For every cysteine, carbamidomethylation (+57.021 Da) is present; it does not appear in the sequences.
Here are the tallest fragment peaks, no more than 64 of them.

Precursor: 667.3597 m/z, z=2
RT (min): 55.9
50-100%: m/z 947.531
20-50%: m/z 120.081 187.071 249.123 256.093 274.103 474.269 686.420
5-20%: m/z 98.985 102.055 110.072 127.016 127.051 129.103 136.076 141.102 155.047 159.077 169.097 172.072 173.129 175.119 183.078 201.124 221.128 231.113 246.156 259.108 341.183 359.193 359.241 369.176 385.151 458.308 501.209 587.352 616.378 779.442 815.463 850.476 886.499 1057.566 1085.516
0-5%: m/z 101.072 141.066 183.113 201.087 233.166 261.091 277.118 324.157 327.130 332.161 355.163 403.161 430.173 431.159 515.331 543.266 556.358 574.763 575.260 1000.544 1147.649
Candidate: GESLPAYTLQVR (confidence 0.99)
Modified residues: none
Formula: C59H96N16O19
Precursor mass error: +0.8 ppm
Explained intensity: 52%
Bond coverage: 8 of 11
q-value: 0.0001
Protein match: Uncharacterized protein (MXAN_5697, Q1D0I8)
Location: 152-163
Residues the ladder does not order: G1-E2, L9-V11
Assignments: 947.53 [y8] | 256.09 [b3-H2O] | 274.10 [b3] | 187.07 [b2] | 474.27 [y8^2] | 175.12 [y1] | 779.44 [y6] | 169.10 [internal PA] | 850.48 [y7] | 173.13 [internal SL-CO] | 616.38 [y5] | 159.08 [a2] | 369.18 [b4-H2O] | 141.10 [internal PA-CO] | 102.06 [immonium E] | 201.12 [internal SL] | 136.08 [immonium Y] | 101.07 [immonium Q] | 515.33 [y4] | 183.11 [internal SL-H2O] | 1147.65 [y10] | 332.16 [internal PAY]
Probable second peptide in the scan: EFGNAEVEVLAR (2+, m/z 667.34): 246.16 [y2] | 277.12 [b2] | 359.24 [y3] | 458.31 [y4] | 587.35 [y5] | 686.42 [y6] | 815.46 [y7] | 886.50 [y8] | 1000.54 [y9] | 1057.57 [y10]

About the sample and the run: The material is from Myxococcus xanthus DK 1622. Recorded for this sample: strain: DK1622 derivative. The enzyme used for digestion was trypsin. MS/MS acquired on Q Exactive.